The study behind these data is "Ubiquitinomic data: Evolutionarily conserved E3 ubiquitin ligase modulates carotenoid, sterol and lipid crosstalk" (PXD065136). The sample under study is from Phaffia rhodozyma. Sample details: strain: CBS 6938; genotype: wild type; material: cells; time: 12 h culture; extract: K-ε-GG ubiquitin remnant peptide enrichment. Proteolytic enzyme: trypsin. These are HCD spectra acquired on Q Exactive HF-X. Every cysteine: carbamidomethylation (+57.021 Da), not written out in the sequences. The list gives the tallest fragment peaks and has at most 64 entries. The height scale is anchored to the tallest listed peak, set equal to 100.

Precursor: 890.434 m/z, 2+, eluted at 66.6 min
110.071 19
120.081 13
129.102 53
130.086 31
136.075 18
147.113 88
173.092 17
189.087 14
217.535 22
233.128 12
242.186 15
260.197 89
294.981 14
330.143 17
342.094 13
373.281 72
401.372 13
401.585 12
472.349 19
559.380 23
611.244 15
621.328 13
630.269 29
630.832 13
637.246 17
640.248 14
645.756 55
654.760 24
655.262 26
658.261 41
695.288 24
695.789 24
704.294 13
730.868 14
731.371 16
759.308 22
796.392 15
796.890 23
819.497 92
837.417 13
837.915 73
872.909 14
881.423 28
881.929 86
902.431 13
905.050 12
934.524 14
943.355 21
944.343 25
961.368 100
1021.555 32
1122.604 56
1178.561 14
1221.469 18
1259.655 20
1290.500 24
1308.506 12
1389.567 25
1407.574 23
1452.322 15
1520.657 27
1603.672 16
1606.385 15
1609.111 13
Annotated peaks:
* 147.113 = y1 +K
* 260.197 = y2 +L
* 373.281 = y3 +L
* 472.349 = y4 +V
* 559.380 = y5 +S
* 819.497 = y7 +PY
* 934.524 = y8 +D
* 1021.555 = y9 +S
* 1122.604 = y10 +T
* 1259.655 = y11 +H
* 730.868 = y13(2+) +SN
* 796.392 = y14(2+) +M
* 189.087 = b2 +TS
* 658.261 = b6
* 759.308 = b7 +T
* 961.368 = b9 +SD
* 611.244 = b11(2+) +PY
* 1308.506 = b12 +S
* 654.760 = b12(2+)
* 1407.574 = b13 +V
* 704.294 = b13(2+)
* 1520.657 = b14 +L
* 129.102 = y1-H2O
* 130.086 = y1-NH3
* 242.186 = y2-H2O
* 621.328 = y11-H2O(2+)
* 640.248 = b6-H2O
* 943.355 = b9-H2O
* 944.343 = b9-NH3
* 1290.500 = b12-H2O
* 645.756 = b12-H2O(2+)
* 1389.567 = b13-H2O
* 695.288 = b13-H2O(2+)
* 695.789 = b13-NH3(2+)
* 630.269 = a6
* 881.423 = precursor-H2O(2+)
* 110.071 = imm H
* 136.075 = imm Y
* 655.262 = b12(2+) iso1
* 731.371 = y13(2+) iso1
* 796.890 = y14(2+) iso1
Best hit: TSMSNHTSDPYSVLLK (very strong, 99%)
Chemical formula: C76H122N20O27S
Calculated monoisotopic mass: 1778.8509 Da
Explained intensity: 74%
Bond coverage: 12 of 15
Protein: Nucleolar GTP-binding protein 2 (A0A0F7SRX9)
Species: Phaffia rhodozyma
Precursor neutral mass: 1778.853 Da
Order not shown by the fragments: T1-S2, S4-N5, P10-Y11